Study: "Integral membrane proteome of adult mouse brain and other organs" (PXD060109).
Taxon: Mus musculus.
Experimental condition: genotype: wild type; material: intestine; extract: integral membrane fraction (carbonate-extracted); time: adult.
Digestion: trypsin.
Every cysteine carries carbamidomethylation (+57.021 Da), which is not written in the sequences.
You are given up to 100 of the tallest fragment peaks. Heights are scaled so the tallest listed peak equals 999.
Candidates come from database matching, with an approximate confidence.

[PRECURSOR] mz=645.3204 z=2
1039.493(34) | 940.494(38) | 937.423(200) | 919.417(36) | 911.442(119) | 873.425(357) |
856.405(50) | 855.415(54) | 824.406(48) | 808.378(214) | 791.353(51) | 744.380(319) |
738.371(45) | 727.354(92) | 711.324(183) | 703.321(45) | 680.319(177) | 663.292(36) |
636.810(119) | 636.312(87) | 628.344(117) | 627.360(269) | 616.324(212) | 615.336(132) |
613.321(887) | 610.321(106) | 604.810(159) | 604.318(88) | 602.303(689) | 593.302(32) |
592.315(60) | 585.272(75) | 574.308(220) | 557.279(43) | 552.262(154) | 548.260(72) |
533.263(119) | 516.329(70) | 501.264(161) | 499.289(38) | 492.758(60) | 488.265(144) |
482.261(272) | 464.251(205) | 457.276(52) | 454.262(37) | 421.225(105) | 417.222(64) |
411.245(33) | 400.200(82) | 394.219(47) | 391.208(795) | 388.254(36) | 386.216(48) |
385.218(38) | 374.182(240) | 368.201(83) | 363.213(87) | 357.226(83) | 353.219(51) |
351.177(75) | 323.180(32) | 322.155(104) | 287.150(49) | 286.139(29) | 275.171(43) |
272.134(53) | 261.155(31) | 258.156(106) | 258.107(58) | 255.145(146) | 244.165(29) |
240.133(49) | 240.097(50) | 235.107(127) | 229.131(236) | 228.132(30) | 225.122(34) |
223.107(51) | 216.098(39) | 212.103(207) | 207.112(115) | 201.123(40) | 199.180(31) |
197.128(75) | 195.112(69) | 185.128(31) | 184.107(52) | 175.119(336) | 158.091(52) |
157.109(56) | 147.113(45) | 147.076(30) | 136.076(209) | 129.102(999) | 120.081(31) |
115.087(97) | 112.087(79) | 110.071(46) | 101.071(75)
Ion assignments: 175.119 (y1 +R); 322.155 (y2 +M(+15.99)); 421.225 (y3 +V); 552.262 (y4 +M); 680.319 (y5 +Q); 808.378 (y6 +Q); 937.423 (y7 +E); 533.263 (y8 2+ +K); 225.122 (b2 +(-17.03)-QL); 353.219 (b3 +K); 482.261 (b4 +E); 610.321 (b5 +Q); 738.371 (b6 +Q); 157.109 (y1-H2O); 158.091 (y1-NH3); 258.156 (y2-CH4SO); 357.226 (y3-CH4SO); 488.265 (y4-CH4SO); 616.324 (y5-CH4SO); 663.292 (y5-NH3); 744.380 (y6-CH4SO); 791.353 (y6-NH3); 873.425 (y7-CH4SO); 919.417 (y7-H2O); 501.264 (y8-CH4SO 2+); 207.112 (b2-H2O); 464.251 (b4-H2O); 592.315 (b5-H2O); 593.302 (b5-NH3); 197.128 (a2); 613.321 (precursor-CH4SO 2+); 636.312 (precursor-H2O 2+); 636.810 (precursor-NH3 2+); 499.289 (internal-LKEQ); 101.071 (imm Q); 112.087 (imm R-NH3)
Candidates:
#1 (-17.03)-QLKEQQMVM(+15.99)R	99%
Molecular formula: C53H92N16O17S2 | Mass error: -0.4 ppm | Matched intensity: 42% | Bonds covered: 8 of 9 | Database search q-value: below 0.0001 | Order taken from the database: Q1-L2